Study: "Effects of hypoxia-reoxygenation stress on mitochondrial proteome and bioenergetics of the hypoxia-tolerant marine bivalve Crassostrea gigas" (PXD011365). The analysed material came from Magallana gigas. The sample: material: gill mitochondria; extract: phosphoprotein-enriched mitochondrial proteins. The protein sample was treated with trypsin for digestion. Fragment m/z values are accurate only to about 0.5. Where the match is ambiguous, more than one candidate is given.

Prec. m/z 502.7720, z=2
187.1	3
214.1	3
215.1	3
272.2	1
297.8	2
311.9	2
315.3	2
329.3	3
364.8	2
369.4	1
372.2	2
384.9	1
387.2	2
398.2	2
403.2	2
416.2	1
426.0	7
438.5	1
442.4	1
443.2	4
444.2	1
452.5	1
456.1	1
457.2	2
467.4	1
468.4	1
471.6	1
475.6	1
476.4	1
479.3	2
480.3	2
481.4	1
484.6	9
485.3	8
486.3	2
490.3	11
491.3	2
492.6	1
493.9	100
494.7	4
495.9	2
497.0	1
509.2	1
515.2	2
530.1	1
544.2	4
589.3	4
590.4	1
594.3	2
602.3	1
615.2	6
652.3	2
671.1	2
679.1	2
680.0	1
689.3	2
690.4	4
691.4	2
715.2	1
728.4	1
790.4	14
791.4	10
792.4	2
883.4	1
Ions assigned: 490.3 y4, 589.3 y5 +V, 690.4 y6 +T, 791.4 y7 +T, 214.1 b2 +VN, 493.9 precursor-H2O^2, 491.3 y4 M+1, 590.4 y5 M+1, 691.4 y6 M+1, 792.4 y7 M+1
Peptide matches:
1. VNTTVSLDR, very high, 99%
Modified residues: none; Backbone bonds with an ion: 4 of 8; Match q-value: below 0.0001; Neutral mass: 1003.529 Da; Stretches of unproven order: V1-N2, S6-R9